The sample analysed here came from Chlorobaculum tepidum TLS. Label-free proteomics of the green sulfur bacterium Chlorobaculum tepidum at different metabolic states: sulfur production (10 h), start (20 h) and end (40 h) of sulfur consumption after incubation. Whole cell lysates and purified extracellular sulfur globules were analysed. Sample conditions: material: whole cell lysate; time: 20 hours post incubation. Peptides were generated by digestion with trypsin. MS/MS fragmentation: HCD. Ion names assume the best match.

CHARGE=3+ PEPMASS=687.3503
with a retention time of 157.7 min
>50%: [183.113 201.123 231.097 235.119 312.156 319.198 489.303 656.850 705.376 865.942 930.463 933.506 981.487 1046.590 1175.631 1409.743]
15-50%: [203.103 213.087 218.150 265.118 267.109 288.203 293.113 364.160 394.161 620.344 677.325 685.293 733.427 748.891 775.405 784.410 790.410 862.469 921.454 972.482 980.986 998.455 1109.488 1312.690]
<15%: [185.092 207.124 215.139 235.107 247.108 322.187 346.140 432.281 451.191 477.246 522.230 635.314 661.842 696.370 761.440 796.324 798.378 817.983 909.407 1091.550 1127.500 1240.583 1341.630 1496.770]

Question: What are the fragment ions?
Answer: b2-H2O+ at 183.113 | internal-SP at 185.092 | b2+ at 201.123 | internal-TE-CO at 203.103 | internal-PH-CO at 207.124 | internal-TE-H2O at 213.087 | internal-LT at 215.139 | y2+ at 218.150 | internal-TE at 231.097 | internal-YA at 235.107 | internal-PH at 235.119 | internal-EY-CO at 265.118 | internal-HE at 267.109 | internal-EY at 293.113 | b3-H2O+ at 312.156 | y3+ at 319.198 | internal-PHE at 364.160 | internal-TEY at 394.161 | y4+ at 432.281 | internal-SPHE at 451.191 | internal-PHEL at 477.246 | y5+ at 489.303 | y6+ at 620.344 | y12++ at 656.850 | internal-PHELAE at 677.325 | y13-H2O++ at 696.370 | y13++ at 705.376 | y7+ at 733.427 | y14++ at 748.891 | y15-H2O++ at 775.405 | y15++ at 784.410 | y8+ at 862.469 | y16++ at 865.942 | y17-H2O++ at 921.454 | y17++ at 930.463 | y9+ at 933.506 | y18-NH3++ at 972.482 | y18++ at 980.986 | y18++ 13C at 981.487 | y10+ at 1046.590 | y11+ at 1175.631 | y12+ at 1312.690 | y13+ at 1409.743 | y14+ at 1496.770

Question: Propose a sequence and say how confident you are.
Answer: VTEYASPHELAELMGLTAK [0.99]

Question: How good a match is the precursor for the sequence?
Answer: From the calculated m/z, 687.3505, an error of -0.3 ppm follows.